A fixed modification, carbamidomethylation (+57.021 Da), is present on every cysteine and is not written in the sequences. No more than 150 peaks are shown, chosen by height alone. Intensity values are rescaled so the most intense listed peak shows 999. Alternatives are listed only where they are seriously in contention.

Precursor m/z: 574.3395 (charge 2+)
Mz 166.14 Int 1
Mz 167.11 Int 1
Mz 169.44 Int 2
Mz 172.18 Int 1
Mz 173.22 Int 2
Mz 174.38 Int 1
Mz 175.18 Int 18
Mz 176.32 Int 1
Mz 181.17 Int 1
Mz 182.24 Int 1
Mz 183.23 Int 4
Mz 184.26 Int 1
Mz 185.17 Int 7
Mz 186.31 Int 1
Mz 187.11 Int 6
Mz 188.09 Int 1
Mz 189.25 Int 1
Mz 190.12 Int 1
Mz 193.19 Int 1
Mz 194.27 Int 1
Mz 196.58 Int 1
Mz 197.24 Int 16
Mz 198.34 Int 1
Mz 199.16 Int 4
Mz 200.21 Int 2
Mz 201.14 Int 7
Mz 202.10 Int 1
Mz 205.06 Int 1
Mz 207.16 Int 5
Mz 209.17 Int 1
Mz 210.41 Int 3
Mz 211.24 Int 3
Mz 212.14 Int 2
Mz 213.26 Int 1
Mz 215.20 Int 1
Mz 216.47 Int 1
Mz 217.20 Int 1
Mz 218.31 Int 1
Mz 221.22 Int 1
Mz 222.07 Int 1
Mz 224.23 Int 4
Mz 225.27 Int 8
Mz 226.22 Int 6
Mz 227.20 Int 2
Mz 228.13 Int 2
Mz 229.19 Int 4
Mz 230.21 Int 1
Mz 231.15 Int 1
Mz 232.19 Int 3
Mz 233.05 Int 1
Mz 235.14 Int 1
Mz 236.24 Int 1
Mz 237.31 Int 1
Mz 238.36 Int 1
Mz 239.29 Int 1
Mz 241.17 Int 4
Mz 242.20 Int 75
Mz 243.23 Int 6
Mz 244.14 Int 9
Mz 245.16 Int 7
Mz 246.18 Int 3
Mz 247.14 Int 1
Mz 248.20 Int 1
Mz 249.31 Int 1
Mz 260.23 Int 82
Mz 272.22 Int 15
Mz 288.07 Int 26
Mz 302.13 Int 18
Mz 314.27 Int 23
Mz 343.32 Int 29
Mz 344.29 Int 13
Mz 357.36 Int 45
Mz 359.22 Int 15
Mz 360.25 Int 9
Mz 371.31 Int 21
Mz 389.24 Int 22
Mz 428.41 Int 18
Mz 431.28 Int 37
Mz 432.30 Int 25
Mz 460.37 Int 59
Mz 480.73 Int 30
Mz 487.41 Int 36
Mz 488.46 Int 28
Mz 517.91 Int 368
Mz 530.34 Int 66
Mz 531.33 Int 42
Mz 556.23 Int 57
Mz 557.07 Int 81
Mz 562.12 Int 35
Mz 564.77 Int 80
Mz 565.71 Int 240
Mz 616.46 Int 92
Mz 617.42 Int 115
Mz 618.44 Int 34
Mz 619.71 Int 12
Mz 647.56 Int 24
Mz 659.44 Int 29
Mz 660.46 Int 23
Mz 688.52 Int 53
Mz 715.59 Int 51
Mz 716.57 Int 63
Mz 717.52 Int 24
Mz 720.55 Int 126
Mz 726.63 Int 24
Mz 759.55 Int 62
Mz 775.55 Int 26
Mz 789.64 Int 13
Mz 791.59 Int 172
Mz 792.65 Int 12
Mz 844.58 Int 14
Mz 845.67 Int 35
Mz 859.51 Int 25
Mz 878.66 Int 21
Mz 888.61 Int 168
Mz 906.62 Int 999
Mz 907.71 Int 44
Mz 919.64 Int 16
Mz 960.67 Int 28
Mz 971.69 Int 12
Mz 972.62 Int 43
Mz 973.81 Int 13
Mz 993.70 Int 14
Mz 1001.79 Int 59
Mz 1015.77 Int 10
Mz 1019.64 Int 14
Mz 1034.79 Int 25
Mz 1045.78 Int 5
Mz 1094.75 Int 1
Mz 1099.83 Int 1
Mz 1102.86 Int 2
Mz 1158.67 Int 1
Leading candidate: IKDAFLAELK
Certainty: very high
Close rivals: none found
Mods: none
Molecular formula: C54H90N12O15
Calculated monoisotopic mass: 1146.6649 Da
Bonds covered: 8 of 9
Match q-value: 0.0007
Protein: Putative aldehyde dehydrogenase (SAV2122, Q99SD6)
Protein positions: 291-300
Protein's organism: Staphylococcus aureus
Observed mass: 1146.664 Da
Order not fixed by the main ion series: F5-L6
Assigned peaks: {"260.23": "y2", "389.24": "y3", "460.37": "y4", "720.55": "y6", "791.59": "y7", "906.62": "y8", "1034.79": "y9", "517.91": "y9^2", "357.36": "b3", "688.52": "b6", "759.55": "b7", "888.61": "b8", "1001.79": "b9", "371.31": "y3-18", "565.71": "parent-18^2", "792.65": "y7+i", "907.71": "y8+i"}

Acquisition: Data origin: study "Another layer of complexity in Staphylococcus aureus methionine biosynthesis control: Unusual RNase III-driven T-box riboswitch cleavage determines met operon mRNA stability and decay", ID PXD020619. Sample species: Staphylococcus aureus subsp. aureus str. Newman. Proteolysis: trypsin. Fragment masses are of low resolution, good to about 0.5 m/z.